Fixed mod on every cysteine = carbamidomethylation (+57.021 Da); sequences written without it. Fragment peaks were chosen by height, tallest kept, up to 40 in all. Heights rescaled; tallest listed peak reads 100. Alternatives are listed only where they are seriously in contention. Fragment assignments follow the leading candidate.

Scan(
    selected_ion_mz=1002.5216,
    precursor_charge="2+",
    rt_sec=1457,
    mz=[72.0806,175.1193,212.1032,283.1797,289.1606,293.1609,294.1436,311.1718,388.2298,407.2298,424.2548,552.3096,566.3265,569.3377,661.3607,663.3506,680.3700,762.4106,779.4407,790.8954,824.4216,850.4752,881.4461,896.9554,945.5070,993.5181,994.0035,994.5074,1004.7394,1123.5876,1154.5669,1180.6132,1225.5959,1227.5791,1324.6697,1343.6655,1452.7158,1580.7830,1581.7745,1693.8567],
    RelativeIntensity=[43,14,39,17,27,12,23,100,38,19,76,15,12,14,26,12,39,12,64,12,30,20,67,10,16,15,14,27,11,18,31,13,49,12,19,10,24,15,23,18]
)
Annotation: 311.1718: b3 | 424.2548: b4 | 881.4461: y8 | 779.4407: b7 | 1225.5959: y11 | 72.0806: immonium V | 680.3700: b6 | 212.1032: b2 | 388.2298: y3 | 1154.5669: y10 | 824.4216: y7 | 289.1606: y2 | 994.5074: precursor-NH3++ M+1 | 661.3607: y6 | 1452.7158: y13 | 1581.7745: y14 M+1 | 294.1436: b3-NH3 | 850.4752: b8 | 407.2298: b4-NH3 | 1324.6697: y12 | 1693.8567: y15 | 1123.5876: b10 | 283.1797: a3 | 945.5070: y17++ | 552.3096: b5 | 1580.7830: y14 | 993.5181: precursor-H2O++ | 175.1193: y1 | 994.0035: precursor-NH3++ | 1180.6132: b11 | 663.3506: b6-NH3 | 790.8954: y14++ | 293.1609: b3-H2O | 762.4106: b7-NH3 | 566.3265: internal-PVLQQ | 1343.6655: b12 | 896.9554: y16++
Possible sequences:
* NPVLQQVACLGYSSVVNR (very strong)
Precursor mass error: +1.4 ppm
Matched intensity: 96%
Bonds covered: 14 of 17
Observed mass: 2003.029 Da
Order taken from the database: C9-L10, S13-V15

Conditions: The digestion used trypsin. The fragmentation method was CID.